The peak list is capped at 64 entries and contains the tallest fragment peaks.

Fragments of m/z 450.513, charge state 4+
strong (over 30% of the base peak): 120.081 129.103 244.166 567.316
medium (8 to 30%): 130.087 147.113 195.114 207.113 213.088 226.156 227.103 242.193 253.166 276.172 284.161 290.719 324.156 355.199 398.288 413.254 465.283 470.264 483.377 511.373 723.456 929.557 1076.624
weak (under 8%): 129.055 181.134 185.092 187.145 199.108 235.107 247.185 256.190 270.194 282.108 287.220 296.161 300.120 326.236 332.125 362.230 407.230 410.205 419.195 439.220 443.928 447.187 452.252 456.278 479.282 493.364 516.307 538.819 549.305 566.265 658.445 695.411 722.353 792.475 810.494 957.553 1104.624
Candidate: LRKLPDSFFKPPEPK
Confidence: 99%
Intensity explained: 83% | Bonds covered: 10 of 14 | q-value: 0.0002 | Protein match: Transcriptional coactivator YAP1 (YAP1, P46937) | Position in protein: 88-102 | Taxon: Homo sapiens | Neutral mass: 1798.023 Da | Residues whose order the peaks leave open: L1-R2, P5-D6, S7-F8, P12-E13
Interpreted peaks:
  120.08 F immonium
  129.10 y(1)-18
  130.09 y(1)-17
  147.11 y(1)
  185.09 internal PD-28
  195.11 internal PP
  199.11 internal PE-28
  207.11 internal SF-28
  213.09 internal PD
  226.16 y(2)-18
  227.10 internal PE
  235.11 internal SF
  244.17 y(2)
  247.19 b(4)-18^2
  253.17 b(2)-17
  256.19 b(4)^2
  270.19 b(2)
  276.17 internal FK
  282.11 internal PDS-18
  284.16 y(5)^2
  300.12 internal PDS
  324.16 internal PPE
  355.20 y(3)-18
  362.23 b(6)^2
  398.29 b(3)
  443.93 b(11)^3
  447.19 internal PDSF
  452.25 y(4)-18
  470.26 y(4)
  479.28 b(8)^2
  483.38 a(4)
  493.36 b(4)-18
  511.37 b(4)
  549.31 y(5)-18
  567.32 y(5)
  695.41 y(6)
  722.35 internal PDSFFK
  723.46 b(6)
  792.48 b(7)-18
  929.56 a(8)
  957.55 b(8)
  1076.62 a(9)
  1104.62 b(9)

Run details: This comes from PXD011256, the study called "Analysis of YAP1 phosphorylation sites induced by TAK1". Taxonomy: Homo sapiens. Recorded for this sample: strain: HEK293T; material: cells; genotype: Flag-YAP with HA-TAK1 overexpression; extract: anti-Flag immunoprecipitate (YAP). Digested with trypsin. Fragmentation was carried out by HCD, with LTQ Orbitrap Elite as the instrument.